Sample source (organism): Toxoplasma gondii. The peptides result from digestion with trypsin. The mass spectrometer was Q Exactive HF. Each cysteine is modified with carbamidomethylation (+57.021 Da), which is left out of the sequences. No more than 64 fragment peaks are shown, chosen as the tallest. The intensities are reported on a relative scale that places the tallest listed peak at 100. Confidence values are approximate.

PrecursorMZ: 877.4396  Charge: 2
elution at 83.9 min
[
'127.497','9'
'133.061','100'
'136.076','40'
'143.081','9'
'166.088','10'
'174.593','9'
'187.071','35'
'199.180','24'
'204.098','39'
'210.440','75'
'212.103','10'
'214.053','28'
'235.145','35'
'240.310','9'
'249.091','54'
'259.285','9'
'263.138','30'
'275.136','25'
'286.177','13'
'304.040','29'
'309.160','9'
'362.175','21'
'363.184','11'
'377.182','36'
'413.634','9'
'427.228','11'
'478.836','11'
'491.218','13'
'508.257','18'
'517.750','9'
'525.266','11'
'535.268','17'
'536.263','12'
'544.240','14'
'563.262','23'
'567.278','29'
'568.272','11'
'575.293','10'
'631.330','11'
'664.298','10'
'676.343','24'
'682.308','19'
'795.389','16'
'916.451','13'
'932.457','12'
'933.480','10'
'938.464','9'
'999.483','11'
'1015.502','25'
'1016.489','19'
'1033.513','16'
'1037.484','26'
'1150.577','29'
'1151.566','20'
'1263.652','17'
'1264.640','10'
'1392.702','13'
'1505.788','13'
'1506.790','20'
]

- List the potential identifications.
  TM[Oxidation]LELLNQLDGFESK
Conf.: high, 99%

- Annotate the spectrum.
  363.184 = y3 | 567.278 = y5 | 682.308 = y6 | 795.389 = y7 | 1037.484 = y9 | 1150.577 = y10 | 1263.652 = y11 | 1392.702 = y12 | 1505.788 = y13 | 249.091 = b2 | 362.175 = b3 | 491.218 = b4 | 664.298 = y6-H2O | 1506.790 = y13 M+1